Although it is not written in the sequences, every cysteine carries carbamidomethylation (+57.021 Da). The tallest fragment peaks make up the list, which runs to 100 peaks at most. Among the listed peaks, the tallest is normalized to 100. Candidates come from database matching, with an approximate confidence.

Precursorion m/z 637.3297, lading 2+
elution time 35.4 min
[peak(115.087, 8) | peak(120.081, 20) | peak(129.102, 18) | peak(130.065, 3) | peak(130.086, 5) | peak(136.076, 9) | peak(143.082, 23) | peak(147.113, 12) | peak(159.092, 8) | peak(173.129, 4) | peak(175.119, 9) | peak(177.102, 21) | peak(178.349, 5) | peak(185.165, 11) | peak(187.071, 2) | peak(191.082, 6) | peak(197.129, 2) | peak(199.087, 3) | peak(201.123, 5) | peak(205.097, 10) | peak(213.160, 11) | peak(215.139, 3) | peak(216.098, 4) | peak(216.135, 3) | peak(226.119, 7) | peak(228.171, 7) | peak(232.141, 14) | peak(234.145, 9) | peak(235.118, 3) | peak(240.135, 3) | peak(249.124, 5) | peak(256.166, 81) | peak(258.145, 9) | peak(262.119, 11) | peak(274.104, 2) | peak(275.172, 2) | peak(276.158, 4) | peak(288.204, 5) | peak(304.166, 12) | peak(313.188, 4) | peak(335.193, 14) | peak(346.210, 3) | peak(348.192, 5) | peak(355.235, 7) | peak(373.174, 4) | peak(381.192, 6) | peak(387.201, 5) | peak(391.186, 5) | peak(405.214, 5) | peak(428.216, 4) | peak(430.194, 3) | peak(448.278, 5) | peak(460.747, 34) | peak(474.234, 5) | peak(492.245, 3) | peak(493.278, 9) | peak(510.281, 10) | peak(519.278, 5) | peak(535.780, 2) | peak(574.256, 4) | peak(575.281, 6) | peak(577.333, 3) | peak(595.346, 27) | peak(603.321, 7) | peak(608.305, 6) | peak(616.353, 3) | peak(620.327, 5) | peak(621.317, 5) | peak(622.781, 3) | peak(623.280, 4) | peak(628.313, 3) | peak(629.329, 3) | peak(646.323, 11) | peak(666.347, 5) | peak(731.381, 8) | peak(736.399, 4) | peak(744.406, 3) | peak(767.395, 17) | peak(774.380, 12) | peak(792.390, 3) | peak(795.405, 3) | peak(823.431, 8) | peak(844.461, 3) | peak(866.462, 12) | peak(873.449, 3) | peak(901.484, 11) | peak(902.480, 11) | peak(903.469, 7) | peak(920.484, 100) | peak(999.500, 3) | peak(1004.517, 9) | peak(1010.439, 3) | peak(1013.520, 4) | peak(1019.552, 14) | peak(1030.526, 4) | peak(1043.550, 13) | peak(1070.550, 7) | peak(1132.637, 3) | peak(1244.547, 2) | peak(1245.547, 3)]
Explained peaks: 175.119 y1 | 603.321 y5 | 731.381 y6 | 844.461 y7 | 901.484 y8 | 1030.526 y9 | 373.174 b3 | 430.194 b4 | 226.119 b2-H2O | 216.135 a2 | 902.480 y8 13C
Best candidate: [Carbamyl]-SLEGLQSNVQR
Match confidence: low
Measured neutral mass: 1272.645 Da

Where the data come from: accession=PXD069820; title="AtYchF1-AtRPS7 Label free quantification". The sample originates from Arabidopsis thaliana. Experimental condition: material: whole seedlings; time: 11 days old. The enzyme used for digestion was trypsin. Mass spectrometer: Orbitrap Fusion Lumos. Fragmentation method: HCD.